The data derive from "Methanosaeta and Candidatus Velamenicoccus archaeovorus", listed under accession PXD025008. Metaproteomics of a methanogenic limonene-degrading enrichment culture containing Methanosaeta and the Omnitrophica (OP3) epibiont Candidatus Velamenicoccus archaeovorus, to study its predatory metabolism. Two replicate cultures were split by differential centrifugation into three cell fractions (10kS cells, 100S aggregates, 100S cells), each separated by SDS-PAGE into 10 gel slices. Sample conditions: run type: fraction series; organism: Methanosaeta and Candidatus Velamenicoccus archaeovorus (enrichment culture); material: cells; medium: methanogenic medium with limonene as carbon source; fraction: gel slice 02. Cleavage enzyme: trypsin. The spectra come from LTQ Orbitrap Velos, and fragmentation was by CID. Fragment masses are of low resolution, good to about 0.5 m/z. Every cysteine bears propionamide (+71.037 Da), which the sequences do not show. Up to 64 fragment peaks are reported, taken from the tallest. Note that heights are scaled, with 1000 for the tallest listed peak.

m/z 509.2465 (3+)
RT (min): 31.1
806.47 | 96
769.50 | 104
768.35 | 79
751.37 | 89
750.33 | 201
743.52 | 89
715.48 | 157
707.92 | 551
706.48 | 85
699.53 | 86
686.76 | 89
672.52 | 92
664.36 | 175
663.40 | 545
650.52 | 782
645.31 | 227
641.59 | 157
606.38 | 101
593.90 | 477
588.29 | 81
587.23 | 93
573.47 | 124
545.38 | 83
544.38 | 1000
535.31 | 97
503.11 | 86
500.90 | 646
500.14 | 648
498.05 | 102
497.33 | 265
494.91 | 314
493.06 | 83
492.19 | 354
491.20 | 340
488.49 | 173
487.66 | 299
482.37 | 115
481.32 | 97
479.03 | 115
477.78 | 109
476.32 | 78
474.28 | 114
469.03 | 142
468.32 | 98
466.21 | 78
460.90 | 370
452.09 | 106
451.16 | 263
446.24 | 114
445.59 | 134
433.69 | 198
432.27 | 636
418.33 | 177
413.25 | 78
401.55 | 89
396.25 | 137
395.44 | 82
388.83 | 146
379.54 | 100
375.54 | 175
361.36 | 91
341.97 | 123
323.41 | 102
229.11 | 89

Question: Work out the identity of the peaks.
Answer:
- y7++, 388.83
- b7++, 432.27
- b8++, 460.90
- y4, 491.20
- b5, 587.23
- y5, 606.38
- y6, 663.40
- y6 M+1, 664.36
- b6, 750.33
- b6 M+1, 751.37

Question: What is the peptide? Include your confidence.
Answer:
- MRPAMYIGDTTNR (0.98)

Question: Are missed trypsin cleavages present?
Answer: There are none.

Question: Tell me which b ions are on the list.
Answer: b5, b6, b7 and b8.

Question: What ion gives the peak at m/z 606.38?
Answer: Identity of m/z 606.38: y5 - the last 5 residues (DTTNR), charge 1+.